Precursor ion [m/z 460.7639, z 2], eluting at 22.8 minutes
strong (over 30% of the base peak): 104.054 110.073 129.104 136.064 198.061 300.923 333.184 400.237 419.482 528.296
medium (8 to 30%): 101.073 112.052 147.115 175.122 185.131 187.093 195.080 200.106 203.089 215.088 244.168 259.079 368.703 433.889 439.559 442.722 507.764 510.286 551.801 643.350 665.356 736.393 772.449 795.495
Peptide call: LAAHQPQR
Probability correct: 99%
Modified residues: none; Calculated monoisotopic mass: 919.4988 Da; Matched intensity: 32%; Protein's organism: Brochothrix thermosphacta; Precursor neutral mass: 919.513 Da; Specificity: one end was not made by the enzyme; Order not shown by the fragments: L1-A2, P6-Q7
Interpreted peaks:
  175.12 y1
  400.24 y3
  528.30 y4
  665.36 y5
  333.18 y5 2+
  736.39 y6
  368.70 y6 2+
  185.13 b2
  510.29 y4-H2O
  101.07 Imm-Q
  110.07 Imm-H

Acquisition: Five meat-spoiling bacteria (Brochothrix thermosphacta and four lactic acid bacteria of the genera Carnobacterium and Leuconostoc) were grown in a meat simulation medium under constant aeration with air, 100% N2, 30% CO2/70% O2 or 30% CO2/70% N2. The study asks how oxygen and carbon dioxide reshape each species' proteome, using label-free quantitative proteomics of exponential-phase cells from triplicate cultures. Recorded for this sample: material: bacterial cells; medium: meat simulation medium; time: exponential growth phase. Digestion of the proteins employed trypsin. Fragmentation: HCD; instrument: Q Exactive HF-X.